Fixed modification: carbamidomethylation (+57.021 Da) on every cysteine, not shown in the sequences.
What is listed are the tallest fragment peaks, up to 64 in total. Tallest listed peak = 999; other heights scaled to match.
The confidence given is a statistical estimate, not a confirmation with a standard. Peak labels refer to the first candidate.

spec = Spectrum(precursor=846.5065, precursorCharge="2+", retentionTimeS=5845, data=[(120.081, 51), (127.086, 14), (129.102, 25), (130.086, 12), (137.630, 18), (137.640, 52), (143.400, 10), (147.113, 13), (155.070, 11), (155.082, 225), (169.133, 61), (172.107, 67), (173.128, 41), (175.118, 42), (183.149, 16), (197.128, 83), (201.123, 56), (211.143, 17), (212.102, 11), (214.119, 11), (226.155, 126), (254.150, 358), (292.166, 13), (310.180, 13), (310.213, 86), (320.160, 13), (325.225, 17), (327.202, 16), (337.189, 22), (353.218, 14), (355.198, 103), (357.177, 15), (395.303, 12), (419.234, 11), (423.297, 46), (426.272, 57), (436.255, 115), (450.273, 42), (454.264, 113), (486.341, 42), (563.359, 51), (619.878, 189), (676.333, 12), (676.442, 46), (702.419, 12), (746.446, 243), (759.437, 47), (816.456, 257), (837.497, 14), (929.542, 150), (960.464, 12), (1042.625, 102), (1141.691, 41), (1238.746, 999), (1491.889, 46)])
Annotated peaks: 127.086 (internal PG-28); 155.082 (internal PG); 169.133 (internal VP-28); 173.128 (a2); 175.118 (y1); 197.128 (internal VP); 201.123 (b2); 254.150 (internal PGV); 310.213 (internal PVL); 327.202 (a4); 337.189 (b4-18); 353.218 (internal GVPV); 355.198 (b4); 423.297 (internal PVLI); 426.272 (a5); 436.255 (b5-18); 450.273 (internal PGVPV); 454.264 (b5); 486.341 (y4); 563.359 (internal PGVPVL); 619.878 (y12^2); 702.419 (y6); 746.446 (y15^2); 759.437 (y7); 816.456 (y8); 837.497 (p-18^2); 929.542 (y9); 1042.625 (y10); 1141.691 (y11); 1238.746 (y12); 1491.889 (y15)
Likeliest peptide: VTPGVPVLIGGTDVVLR (99%)
Mods: none | Formula: C77H134N20O22 | Monoisotopic mass: 1690.9982 Da | Mass error: +0.2 ppm | Share of listed intensity explained: 86% | Bonds covered: 11 of 16 | Source protein: Translocation and assembly module subunit TamA (tamA, P0ADE5) | Residues: 98-114 | Observed mass: 1690.998 Da | Residues whose order the peaks leave open: V1-T2, P3-G4, T12-D13, V14-L16

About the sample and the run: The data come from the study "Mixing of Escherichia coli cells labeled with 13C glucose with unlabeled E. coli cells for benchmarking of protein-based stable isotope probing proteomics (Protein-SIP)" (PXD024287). The sample is from Escherichia coli. Experimental condition: strain: K-12; material: cell pellet; medium: M9 minimal medium with glucose. Enzyme: trypsin. Spectra were recorded on Q Exactive Plus using HCD fragmentation.